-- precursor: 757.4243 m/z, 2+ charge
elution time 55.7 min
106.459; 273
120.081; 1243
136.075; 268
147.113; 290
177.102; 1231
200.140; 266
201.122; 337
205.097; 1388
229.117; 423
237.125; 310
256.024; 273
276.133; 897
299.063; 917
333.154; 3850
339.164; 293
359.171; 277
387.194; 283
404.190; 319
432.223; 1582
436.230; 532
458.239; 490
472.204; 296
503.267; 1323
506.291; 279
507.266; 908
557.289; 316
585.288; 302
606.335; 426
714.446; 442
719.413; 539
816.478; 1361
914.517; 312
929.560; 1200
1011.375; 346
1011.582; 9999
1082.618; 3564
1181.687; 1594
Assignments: immonium F (120.081); a2 (177.102); b2 (205.097); internal FQ (276.133); b3 (333.154); b4 (432.223); y9^2 (506.291); y6 (714.446); y9 (1011.582); y10 (1082.618); y11 (1181.687)
Call: GFQVAPAELEALLR
Conf.: 90%
Chemical formula: C69H112N18O20; Bonds covered: 5 of 13; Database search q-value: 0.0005; Order not shown by the fragments: G1-F2, P6-E8, L9-R14

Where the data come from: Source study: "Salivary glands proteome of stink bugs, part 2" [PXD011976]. The sample was taken from Nezara viridula. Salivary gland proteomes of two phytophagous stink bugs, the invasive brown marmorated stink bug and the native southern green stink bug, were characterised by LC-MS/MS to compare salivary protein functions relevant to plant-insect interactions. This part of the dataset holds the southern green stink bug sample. The sample: material: salivary glands; sex and stage: mature female; extract: soluble protein extract, trypsin digest. For digestion, trypsin was used. Instrument = Q Exactive Plus.